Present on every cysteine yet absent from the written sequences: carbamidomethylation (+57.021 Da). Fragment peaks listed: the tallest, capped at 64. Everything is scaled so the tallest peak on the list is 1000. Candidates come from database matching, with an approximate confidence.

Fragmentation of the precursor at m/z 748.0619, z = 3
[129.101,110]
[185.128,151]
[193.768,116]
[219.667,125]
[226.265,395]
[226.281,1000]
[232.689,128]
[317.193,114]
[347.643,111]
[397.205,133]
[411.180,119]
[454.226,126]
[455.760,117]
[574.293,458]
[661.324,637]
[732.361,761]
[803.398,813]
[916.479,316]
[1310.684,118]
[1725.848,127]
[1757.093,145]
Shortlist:
1. LAETLAGLEATGAQLAASGAEAAR | 0.90
Modifications: none; Elemental formula: C94H160N28O35; Monoisotopic mass: 2241.1601 Da; Explained intensity: 55%; Cleavages seen: 7 of 23; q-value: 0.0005; Protein: Kinesin motor domain-containing protein (CHLRE_13g588600v5, A0A2K3D0X3); Location: 1329-1352; Measured neutral mass: 2241.164 Da; Order taken from the database: L1-A2, E3-Q14, G19-E21, A22-R24
Marked peaks: 317.193 -> y(3), 574.293 -> y(6), 661.324 -> y(7), 732.361 -> y(8), 803.398 -> y(9), 916.479 -> y(10), 185.128 -> b(2), 397.205 -> b(4)-H2O

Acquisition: The study covers Synechocystis sp. PCC 6803 and Chlamydomonas reinhardtii. The sample: extract: co-immunoprecipitation eluate, in-gel trypsin digest. Proteolysis was carried out with trypsin. MS2 fragmentation method: HCD.